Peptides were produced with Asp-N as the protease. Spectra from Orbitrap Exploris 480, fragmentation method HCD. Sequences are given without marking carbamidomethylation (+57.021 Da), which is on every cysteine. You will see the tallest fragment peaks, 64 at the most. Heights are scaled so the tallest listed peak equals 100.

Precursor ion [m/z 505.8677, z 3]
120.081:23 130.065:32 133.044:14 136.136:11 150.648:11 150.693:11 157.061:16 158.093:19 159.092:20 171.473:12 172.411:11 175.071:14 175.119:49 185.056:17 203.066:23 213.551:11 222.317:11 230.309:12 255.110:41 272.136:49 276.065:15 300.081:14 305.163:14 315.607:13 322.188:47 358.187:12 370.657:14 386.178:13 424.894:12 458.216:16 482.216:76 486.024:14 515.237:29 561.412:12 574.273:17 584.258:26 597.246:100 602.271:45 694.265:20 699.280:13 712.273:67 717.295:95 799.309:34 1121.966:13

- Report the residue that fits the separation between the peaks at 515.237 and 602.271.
  It works out to 87.034, which fits serine (S) (residue mass 87.032).

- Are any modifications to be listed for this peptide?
  None to report.

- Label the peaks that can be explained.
  120.081 F immonium; 133.044 C(cam) immonium; 158.093 y1-NH3; 159.092 W immonium; 175.071 int SD-CO; 175.119 y1; 185.056 int SD-H2O; 203.066 int SD; 255.110 b2-NH3; 272.136 b2; 276.065 int DC; 305.163 y2-NH3; 322.188 y2; 458.216 b3; 482.216 y3; 515.237 b4; 574.273 a5; 584.258 b5-H2O; 597.246 y4; 602.271 b5; 694.265 y5-H2O; 699.280 b6-H2O; 712.273 y5; 717.295 b6; 799.309 y6

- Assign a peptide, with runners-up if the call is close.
  DRWGSDSDDCFR - very high, 99%

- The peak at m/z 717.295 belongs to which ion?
  At m/z 717.295: b6, corresponding to the first 6 residues (DRWGSD), charge 1+.